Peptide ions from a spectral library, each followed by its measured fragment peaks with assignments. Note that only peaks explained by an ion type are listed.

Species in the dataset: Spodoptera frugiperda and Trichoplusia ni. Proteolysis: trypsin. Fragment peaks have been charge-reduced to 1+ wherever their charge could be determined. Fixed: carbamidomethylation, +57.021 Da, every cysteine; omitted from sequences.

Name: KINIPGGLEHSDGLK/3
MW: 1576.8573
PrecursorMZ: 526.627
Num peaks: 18
129.102 26 y1-H2O
130.086 10 y1-NH3
147.113 10 y1
200.139 17 internal-IN-CO
228.135 14 internal-IN
317.220 5 y3
328.673 5 y6^2
339.201 4 b3-NH3
397.146 3 internal-HSDG
469.318 9 b4
506.756 3 y10^2
519.279 10 y5
520.958 4 parent-NH3^3
656.341 5 y6
680.404 4 b7
785.381 5 y7
1012.506 10 y10
1109.563 100 y11
Match probability: 99%